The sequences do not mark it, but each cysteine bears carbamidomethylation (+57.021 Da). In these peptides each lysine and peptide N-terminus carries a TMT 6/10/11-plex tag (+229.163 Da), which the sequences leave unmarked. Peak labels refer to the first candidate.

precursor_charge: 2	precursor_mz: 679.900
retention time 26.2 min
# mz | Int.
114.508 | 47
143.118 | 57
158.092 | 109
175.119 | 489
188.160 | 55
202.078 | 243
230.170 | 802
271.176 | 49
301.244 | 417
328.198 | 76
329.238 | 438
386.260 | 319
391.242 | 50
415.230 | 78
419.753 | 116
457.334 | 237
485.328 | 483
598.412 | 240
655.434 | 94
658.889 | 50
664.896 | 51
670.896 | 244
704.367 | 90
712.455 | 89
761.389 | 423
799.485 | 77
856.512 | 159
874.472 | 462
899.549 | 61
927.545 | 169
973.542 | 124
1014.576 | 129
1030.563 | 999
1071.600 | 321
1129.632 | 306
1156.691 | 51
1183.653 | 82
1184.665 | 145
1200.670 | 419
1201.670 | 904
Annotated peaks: y1 +R 175.119; y8 704.367; y9 +G 761.389; y10 +L 874.472; y11 +V 973.542; y12 +G 1030.563; b1 +V 329.238; b2 +G 386.260; b3 +V 485.328; b4 +L 598.412; b5 +G 655.434; b6 +G 712.455; b7 +S 799.485; b8 +G 856.512; b9 +A 927.545; b10 +S 1014.576; b11 +G 1071.600; y1-NH3 158.092; y2-NH3 271.176; y3-NH3 328.198; y4-NH3 415.230; a1 301.244; a3 457.334; a9 899.549; precursor-H2O^2 670.896; tag ion 230.170
Top candidate: VGVLGGSGASGIR (almost certain)
Modifications: only the fixed ones
Calculated monoisotopic mass: 1357.7881 Da
Matched intensity: 74%
Residues whose order the peaks leave open: none

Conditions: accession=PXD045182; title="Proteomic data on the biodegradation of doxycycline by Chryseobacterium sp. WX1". The origin of the sample is Chryseobacterium sp. P567. Experimental condition: strain: WX1; material: cells; time: 24 h; medium: doxycycline degradation medium. Proteolysis: trypsin. The instrument in this experiment was Orbitrap Exploris 480; ions were fragmented by HCD.